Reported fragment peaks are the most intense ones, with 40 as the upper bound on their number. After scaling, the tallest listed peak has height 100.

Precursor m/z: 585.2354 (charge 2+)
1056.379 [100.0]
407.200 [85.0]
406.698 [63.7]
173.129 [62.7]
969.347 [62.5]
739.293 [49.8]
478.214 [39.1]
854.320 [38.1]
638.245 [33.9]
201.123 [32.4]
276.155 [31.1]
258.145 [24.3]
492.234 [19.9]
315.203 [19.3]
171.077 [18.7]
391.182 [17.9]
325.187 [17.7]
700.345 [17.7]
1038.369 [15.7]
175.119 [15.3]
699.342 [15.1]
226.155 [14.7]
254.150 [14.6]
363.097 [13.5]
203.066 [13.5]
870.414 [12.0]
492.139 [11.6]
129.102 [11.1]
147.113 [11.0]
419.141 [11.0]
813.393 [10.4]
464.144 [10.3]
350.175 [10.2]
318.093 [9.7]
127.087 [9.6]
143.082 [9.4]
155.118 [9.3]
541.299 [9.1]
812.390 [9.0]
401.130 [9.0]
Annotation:
m/z 129.102: y1-H2O+
m/z 147.113: y1+
m/z 173.129: a2+
m/z 201.123: b2+
m/z 203.066: internal-SD
m/z 258.145: y2-H2O+
m/z 276.155: y2+
m/z 318.093: internal-SDD
m/z 363.097: internal-C[Carbamidomethyl]SD
m/z 391.182: y3+
m/z 419.141: internal-SDDT
m/z 464.144: internal-DTC[Carbamidomethyl]S
m/z 478.214: y4+
m/z 492.139: internal-DDTC[Carbamidomethyl]
m/z 638.245: y5+
m/z 739.293: y6+
m/z 854.320: y7+
m/z 969.347: y8+
m/z 1038.369: y9-H2O+
m/z 1056.379: y9+
What it could be:
1. LSDDTC[Carbamidomethyl]SDEK | confident, 99%
Mods: carbamidomethylation on C6
Formula: C44H72N12O23S
Calculated mass: 1168.4554 Da
Source protein: Transitional endoplasmic reticulum ATPase (VCP, P55072)
Order not fixed by the main ion series: none

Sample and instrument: The sample comes from Homo sapiens. Conditions of this sample: clinical group: histologically normal; time: fetal; material: placenta; extract: basic reversed-phase peptide fractionation; method: basic reversed-phase fractionation, LTQ Orbitrap Elite; fraction: 23. MS/MS fragmentation: HCD.